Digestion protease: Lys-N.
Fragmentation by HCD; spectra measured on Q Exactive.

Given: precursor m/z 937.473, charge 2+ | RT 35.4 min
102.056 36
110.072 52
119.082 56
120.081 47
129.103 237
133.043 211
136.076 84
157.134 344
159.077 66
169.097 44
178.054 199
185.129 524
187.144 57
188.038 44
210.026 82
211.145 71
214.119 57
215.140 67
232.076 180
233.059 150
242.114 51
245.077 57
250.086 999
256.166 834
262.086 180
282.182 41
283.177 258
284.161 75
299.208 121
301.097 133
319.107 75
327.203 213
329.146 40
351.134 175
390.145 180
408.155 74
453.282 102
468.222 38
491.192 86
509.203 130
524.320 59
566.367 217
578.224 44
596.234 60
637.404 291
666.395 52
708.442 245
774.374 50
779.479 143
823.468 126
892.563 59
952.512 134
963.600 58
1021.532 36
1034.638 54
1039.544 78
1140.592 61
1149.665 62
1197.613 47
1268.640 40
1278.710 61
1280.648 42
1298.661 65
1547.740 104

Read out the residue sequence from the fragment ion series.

The precursor, m/z 937.473 with charge state 2+, has neutral mass 1872.931 Da.

y series, C-terminal residue first, counted from water plus a proton (19.018):
y2 250.086: +231.068 = maybe A + C(+57.02); order not shown
y3 351.134: +101.048 = T
y4 408.155: +57.021 = G
y5 509.203: +101.048 = T
y6 596.234: +87.031 = S
y? 1547.740: +951.506 = a gap (residues unknown)
Beyond the last y ion, up to the whole peptide (MH+): 326.20 = a gap (residues unknown)

b series | from N-terminus | start H+ (1.007):
b2 185.129: +184.122 = maybe A + L/I; order not shown
b3 256.166: +71.037 = A
b4 327.203: +71.037 = A
b? 666.395: +339.192 = a gap (residues unknown)
b? 779.479: +113.084 = L/I
b? 892.563: +113.084 = L/I
b? 963.600: +71.037 = A
b? 1034.638: +71.038 = A
b? 1149.665: +115.027 = D
b? 1278.710: +129.045 = E

Reading, N- to C-terminus: [184.122]AA[339.192]LLAADESTGT[231.068] (unresolved stretches are given as masses). L = Leu or Ile.

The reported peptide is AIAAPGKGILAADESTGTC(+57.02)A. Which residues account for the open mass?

AI weighs 184.121, for the gap of 184.122.
PGKG weighs 339.191, for the gap of 339.192.
C(+57.02)A weighs 231.068, for the gap of 231.068.
Peptide mass: 1872.925 Da (calculated).

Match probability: 99%
Assignments: 102.06: E immonium, 133.04: C(cam) immonium, 157.13: a2, 159.08: int TG, 169.10: int AP, 185.13: b2, 232.08: y2-H2O, 245.08: int DE, 250.09: y2, 256.17: b3, 262.09: int TC(+57.02), 283.18: int PGK, 299.21: a4, 301.10: int GTC(+57.02)-H2O, 319.11: int GTC(+57.02), 327.20: b4, 351.13: y3, 390.15: y4-H2O, 408.16: y4, 453.28: int PGKGI, 491.19: y5-H2O, 509.20: y5, 566.37: int PGKGIL, 578.22: y6-H2O, 596.23: y6, 666.40: b8, 774.37: y16^2, 779.48: b9, 892.56: b10, 963.60: b11, 1034.64: b12, 1149.67: b13, 1278.71: b14, 1547.74: y16